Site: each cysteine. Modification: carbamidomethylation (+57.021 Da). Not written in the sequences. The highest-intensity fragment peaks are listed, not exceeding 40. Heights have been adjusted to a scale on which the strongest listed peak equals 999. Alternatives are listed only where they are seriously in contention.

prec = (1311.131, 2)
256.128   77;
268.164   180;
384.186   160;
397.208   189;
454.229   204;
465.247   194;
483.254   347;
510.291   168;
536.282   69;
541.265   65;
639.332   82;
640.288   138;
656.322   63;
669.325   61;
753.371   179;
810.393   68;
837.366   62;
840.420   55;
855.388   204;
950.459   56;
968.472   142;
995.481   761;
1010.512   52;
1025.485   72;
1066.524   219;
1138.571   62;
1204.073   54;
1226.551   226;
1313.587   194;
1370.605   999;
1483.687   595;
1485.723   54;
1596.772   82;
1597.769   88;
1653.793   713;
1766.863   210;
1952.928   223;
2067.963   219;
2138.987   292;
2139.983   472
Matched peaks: 397.208 -> y3 +YSK, 510.291 -> y4 +L, 639.332 -> y5 +E, 995.481 -> y8 +PMQ, 1066.524 -> y9 +A, 1226.551 -> y10 +C, 1313.587 -> y11 +S, 1370.605 -> y12 +G, 1483.687 -> y13 +I, 1596.772 -> y14 +I, 1653.793 -> y15 +G, 1766.863 -> y16 +I, 1952.928 -> y18 +GE, 2067.963 -> y19 +D, 2138.987 -> y20 +A, 384.186 -> b5, 483.254 -> b6 +V, 669.325 -> b8 +AD, 855.388 -> b10 +GE, 968.472 -> b11 +I, 1025.485 -> b12 +G, 1138.571 -> b13 +I, 465.247 -> b6-18, 536.282 -> b7-18, 837.366 -> b10-18, 950.459 -> b11-18, 256.128 -> internal-ASP, 268.164 -> internal-PAV, 454.229 -> internal-PAVAD, 1597.769 -> y14 isotope, 2139.983 -> y20 isotope
Candidate: GASPAVADGEIGIIGSCAPMQELYSK, probability 99%
Mods: only the fixed ones
Elemental formula: C112H181N29O39S2
Calculated mass: 2620.2513 Da
Backbone bonds with an ion: 16 of 25
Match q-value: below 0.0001
Protein match: Alginate biosynthesis transcriptional regulatory protein AlgB (cbrB, Q9HV73)
Position in protein: 137-162
Order not shown by the fragments: G1-A5, G9-E10, P19-Q21, Y24-K26

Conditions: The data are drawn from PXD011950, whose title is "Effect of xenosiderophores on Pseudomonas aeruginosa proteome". The sample was prepared from Pseudomonas aeruginosa PAO1. Sample details: strain: PAO1; material: cell lysate; medium: iron-starvation medium. Digestion was done with trypsin. Acquisition instrument: Q Exactive.